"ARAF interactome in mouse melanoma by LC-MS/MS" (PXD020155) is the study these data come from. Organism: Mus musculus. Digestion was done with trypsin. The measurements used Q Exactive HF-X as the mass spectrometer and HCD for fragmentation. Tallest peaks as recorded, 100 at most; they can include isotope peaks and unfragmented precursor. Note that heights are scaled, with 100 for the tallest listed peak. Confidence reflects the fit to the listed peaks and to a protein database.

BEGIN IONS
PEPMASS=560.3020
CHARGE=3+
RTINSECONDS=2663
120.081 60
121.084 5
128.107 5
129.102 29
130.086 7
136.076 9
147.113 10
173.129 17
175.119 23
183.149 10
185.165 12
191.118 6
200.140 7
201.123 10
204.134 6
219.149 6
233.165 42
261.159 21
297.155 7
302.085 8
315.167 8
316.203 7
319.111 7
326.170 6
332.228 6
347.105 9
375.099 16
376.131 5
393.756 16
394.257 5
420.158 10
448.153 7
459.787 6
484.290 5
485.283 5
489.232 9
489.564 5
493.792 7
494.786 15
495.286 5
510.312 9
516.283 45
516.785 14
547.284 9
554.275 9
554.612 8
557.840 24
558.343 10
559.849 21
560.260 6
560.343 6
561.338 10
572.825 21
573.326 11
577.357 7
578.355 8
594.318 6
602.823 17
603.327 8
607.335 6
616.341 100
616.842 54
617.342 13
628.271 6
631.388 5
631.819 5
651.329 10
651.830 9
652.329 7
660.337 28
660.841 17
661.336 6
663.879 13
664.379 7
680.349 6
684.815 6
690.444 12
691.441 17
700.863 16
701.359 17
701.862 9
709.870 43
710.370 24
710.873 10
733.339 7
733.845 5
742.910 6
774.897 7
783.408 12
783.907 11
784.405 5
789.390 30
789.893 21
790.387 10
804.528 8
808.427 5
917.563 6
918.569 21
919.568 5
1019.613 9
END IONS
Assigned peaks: 175.119 y1, 393.756 y6²⁺, 494.786 y8²⁺, 602.823 y10²⁺, 660.337 y11²⁺, 709.870 y12²⁺, 783.408 y13²⁺, 261.159 b2, 651.329 y11-H2O²⁺, 700.863 y12-H2O²⁺, 701.359 y12-NH3²⁺, 774.897 y13-NH3²⁺, 233.165 a2, 484.290 int DVRL, 120.081 immonium F, 121.084 immonium F isotope, 394.257 y6²⁺ isotope, 495.286 y8²⁺ isotope, 603.327 y10²⁺ isotope, 651.830 y11-H2O²⁺ isotope, 652.329 y11-H2O²⁺ 2nd isotope, 660.841 y11²⁺ isotope, 701.862 y12-NH3²⁺ isotope, 710.370 y12²⁺ isotope, 710.873 y12²⁺ 2nd isotope, 783.907 y13²⁺ isotope, 784.405 y13²⁺ 2nd isotope
Proposed peptide: LFVDTDSDVRLSRR - 99%
Modifications: none; Chemical formula: C71H119N23O24; Share of listed intensity explained: 34%; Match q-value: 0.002; Observed mass: 1677.884 Da